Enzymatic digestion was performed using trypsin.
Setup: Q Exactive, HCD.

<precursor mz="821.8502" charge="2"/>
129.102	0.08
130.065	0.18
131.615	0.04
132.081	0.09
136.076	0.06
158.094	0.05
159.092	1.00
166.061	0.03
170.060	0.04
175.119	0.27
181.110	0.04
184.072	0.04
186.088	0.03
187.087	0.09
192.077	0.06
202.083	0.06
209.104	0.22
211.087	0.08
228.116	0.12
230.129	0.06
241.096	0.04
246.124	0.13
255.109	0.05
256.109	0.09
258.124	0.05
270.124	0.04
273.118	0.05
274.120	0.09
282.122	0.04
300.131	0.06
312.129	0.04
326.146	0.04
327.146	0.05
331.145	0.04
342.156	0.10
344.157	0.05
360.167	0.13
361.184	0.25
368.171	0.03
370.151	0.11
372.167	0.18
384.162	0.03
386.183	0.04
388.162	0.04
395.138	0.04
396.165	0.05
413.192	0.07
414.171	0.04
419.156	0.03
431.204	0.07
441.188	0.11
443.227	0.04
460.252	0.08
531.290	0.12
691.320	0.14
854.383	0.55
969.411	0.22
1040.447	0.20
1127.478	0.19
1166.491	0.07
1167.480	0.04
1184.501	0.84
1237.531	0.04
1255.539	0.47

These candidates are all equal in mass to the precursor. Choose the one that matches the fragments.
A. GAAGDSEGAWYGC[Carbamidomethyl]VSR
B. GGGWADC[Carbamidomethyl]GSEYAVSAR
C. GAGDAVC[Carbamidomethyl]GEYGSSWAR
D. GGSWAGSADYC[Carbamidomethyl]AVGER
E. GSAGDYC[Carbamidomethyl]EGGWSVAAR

Chosen: D (GGSWAGSADYC[Carbamidomethyl]AVGER). Match counts for b and y ions: 2 for A, 1 for B, 2 for C, 13 for D and 3 for E.

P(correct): 99%
Ion assignments: {"immonium Y": 136.076, "y1-NH3": 158.094, "immonium W": 159.092, "y1": 175.119, "b3-H2O": 184.072, "b3": 202.083, "int(WA-CO)": 230.129, "int(SW-CO)": 246.124, "int(SW-H2O)": 256.109, "int(WA)": 258.124, "int(SW)": 274.120, "int(C[Carbamidomethyl]AV)": 331.145, "y3-NH3": 344.157, "a4": 360.167, "y3": 361.184, "b4-H2O": 370.151, "b4": 388.162, "int(YC[Carbamidomethyl]A)": 395.138, "b5-H2O": 441.188, "y4-NH3": 443.227, "y4": 460.252, "y5": 531.290, "y6": 691.320, "y7": 854.383, "y8": 969.411, "y9": 1040.447, "y10": 1127.478, "y11-H2O": 1166.491, "y11-NH3": 1167.480, "y11": 1184.501, "y12-H2O": 1237.531, "y12": 1255.539}